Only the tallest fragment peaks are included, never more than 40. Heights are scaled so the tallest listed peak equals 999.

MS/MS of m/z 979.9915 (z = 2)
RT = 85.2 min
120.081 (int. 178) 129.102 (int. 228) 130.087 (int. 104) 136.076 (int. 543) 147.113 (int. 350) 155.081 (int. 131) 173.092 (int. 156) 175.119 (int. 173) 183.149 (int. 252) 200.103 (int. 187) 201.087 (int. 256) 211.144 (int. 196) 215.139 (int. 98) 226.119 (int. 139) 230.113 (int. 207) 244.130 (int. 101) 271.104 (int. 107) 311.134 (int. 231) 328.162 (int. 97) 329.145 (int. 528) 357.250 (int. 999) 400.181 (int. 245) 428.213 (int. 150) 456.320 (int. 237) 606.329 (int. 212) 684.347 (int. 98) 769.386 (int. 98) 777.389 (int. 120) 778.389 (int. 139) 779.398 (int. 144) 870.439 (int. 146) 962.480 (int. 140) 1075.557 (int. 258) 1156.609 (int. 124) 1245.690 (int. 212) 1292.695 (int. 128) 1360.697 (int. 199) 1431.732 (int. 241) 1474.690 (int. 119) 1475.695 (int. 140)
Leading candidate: AEQAQADGLFDDEIVPIK 0.99
Mods: none | Formula: C86H135N21O31 | Theoretical neutral mass: 1957.9633 Da | Matched intensity: 59% | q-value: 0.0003 | Stretches of unproven order: A1-E2, D7-L9, F10-I14, P16-I17
Explained peaks: imm(F) = 120.081, y1-H2O = 129.102, y1-NH3 = 130.087, y1 = 147.113, a2 = 173.092, int(PI-CO) = 183.149, int(QA) = 200.103, b2 = 201.087, int(PI) = 211.144, b3-H2O = 311.134, int(QAQ) = 328.162, b3 = 329.145, y3 = 357.250, b4 = 400.181, y4 = 456.320, y9 = 1075.557, y12 = 1360.697, y13 = 1431.732

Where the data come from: Species sampled: Sporothrix sp. Digestion protease: trypsin. The fragmentation method was HCD, and the measurements were made on Orbitrap Exploris 480.